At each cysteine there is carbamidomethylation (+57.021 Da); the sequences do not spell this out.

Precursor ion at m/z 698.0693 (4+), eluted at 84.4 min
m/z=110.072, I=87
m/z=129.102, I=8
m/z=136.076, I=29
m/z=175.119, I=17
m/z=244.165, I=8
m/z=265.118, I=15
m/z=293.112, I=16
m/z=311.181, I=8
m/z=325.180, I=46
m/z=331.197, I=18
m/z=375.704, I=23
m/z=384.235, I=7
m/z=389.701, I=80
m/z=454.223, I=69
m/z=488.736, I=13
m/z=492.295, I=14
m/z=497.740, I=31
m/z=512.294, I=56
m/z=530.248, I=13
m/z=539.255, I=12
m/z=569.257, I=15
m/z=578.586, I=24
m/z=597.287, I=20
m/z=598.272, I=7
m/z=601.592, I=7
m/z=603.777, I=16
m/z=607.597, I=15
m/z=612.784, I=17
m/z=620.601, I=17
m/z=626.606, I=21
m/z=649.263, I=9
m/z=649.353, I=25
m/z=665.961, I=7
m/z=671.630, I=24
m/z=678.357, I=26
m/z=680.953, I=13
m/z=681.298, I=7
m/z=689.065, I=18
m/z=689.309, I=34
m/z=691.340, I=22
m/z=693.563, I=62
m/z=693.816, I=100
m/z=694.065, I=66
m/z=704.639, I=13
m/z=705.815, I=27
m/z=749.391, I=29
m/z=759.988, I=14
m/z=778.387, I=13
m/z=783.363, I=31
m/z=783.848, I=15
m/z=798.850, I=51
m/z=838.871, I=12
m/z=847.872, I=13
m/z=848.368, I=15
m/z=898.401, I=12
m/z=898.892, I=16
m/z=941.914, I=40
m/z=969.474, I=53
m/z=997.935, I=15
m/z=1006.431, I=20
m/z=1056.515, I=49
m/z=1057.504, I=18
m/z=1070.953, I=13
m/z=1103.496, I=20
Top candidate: RQVQHEESTEGEADHSGYAGELGFR (0.99)
Mods: none
Calculated mass: 2788.2437 Da
Precursor error: +1.6 ppm
Bond coverage: 17 of 24
Source protein: Ubiquitin recognition factor in ER-associated degradation protein 1 (UFD1, Q92890)
Observed mass: 2788.248 Da
Order taken from the database: R1-V3, G11-E12, A13-D14, G20-E21, L22-F24
Fragment assignments:
| m/z | ion |
|---|---|
| 110.072 | immonium H |
| 136.076 | immonium Y |
| 175.119 | y1 |
| 325.180 | b5^2+ |
| 384.235 | b3 |
| 389.701 | b6^2+ |
| 454.223 | b7^2+ |
| 488.736 | b8-H2O^2+ |
| 492.295 | y4 |
| 497.740 | b8^2+ |
| 512.294 | b4 |
| 539.255 | b9-H2O^2+ |
| 578.586 | b15^3+ |
| 597.287 | y11^2+ |
| 603.777 | b10-H2O^2+ |
| 607.597 | b16^3+ |
| 612.784 | b10^2+ |
| 626.606 | b17^3+ |
| 649.353 | b5 |
| 678.357 | y6 |
| 680.953 | b18^3+ |
| 693.563 | prec-H2O^4+ |
| 693.816 | prec-NH3^4+ |
| 694.065 | prec-NH3^4+ isotope |
| 704.639 | b19^3+ |
| 705.815 | b12^2+ |
| 749.391 | y7 |
| 759.988 | y21^3+ |
| 778.387 | b6 |
| 798.850 | b14^2+ |
| 838.871 | y16-H2O^2+ |
| 847.872 | y16^2+ |
| 848.368 | y16^2+ isotope |
| 898.401 | y17^2+ |
| 941.914 | y18^2+ |
| 969.474 | y9 |
| 1006.431 | y19^2+ |
| 1056.515 | y10 |
| 1070.953 | y20^2+ |

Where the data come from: The origin of the sample is Homo sapiens. The sample: material: colorectal tissue, microdissected cells (FFPE); clinical group: cancer. Ions fragmented via HCD.